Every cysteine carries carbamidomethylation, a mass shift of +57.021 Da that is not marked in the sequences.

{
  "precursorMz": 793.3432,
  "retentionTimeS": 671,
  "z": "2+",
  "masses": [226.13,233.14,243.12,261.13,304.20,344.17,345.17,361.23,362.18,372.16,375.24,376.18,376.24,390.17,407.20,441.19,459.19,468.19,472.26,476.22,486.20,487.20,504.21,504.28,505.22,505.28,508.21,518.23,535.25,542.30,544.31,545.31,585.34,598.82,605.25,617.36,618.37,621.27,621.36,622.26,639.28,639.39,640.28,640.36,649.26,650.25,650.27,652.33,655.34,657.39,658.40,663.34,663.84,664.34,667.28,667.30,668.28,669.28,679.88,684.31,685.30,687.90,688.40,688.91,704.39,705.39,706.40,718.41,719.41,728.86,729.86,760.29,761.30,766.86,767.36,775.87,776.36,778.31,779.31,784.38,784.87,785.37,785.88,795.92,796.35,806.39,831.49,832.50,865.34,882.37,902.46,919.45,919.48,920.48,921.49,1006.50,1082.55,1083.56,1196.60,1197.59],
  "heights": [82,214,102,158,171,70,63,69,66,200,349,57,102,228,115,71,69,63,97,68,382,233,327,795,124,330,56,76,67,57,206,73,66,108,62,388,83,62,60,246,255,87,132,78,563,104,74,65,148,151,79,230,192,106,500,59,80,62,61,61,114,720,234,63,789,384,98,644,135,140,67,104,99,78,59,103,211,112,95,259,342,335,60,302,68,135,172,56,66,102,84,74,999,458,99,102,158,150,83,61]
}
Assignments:
y2 +ER: 304.20
y3 +A: 375.24
y4 +E: 504.28
y5 +I: 617.36
y6 +S: 704.39
y8 +QS: 919.48
y9 +Y: 1082.55
y10 +N: 1196.60
y10^2: 598.82
y11^2 +E: 663.34
y12^2 +M: 728.86
b2 +EM: 261.13
b3 +E: 390.17
b5 +NY: 667.28
b7 +QS: 882.37
y8-NH3: 902.46
b2-H2O: 243.12
b3-H2O: 372.16
b4-H2O: 486.20
b5-H2O: 649.26
b6-NH3: 778.31
b7-NH3: 865.34
a2: 233.14
a4: 476.22
a5: 639.28
a6: 767.36
p-H2O^2: 784.38
y3 iso1: 376.18
y4 iso1: 505.22
y5 iso1: 618.37
y6 iso1: 705.39
y8 iso1: 920.48
y10 iso1: 1197.59
Peptide call: EMENYQSSIEAER
Reliability: 99%
Chemical formula: C64H100N18O27S
Monoisotopic mass: 1584.6726 Da
Mass error: -0.5 ppm
Matched intensity: 49%
Protein's organism: Saccharomyces cerevisiae
Neutral mass: 1584.672 Da
Residues whose order the peaks leave open: Q6-S7, E12-R13

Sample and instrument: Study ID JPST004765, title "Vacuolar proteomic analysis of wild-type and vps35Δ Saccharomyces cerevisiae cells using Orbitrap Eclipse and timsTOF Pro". Sample: Saccharomyces cerevisiae. Experimental condition: strain: BY4741; material: isolated vacuoles; genotype: vps35 deletion; time: stationary phase. Digestion protease: trypsin. Low-resolution MS/MS; allow 0.5 m/z on fragment masses.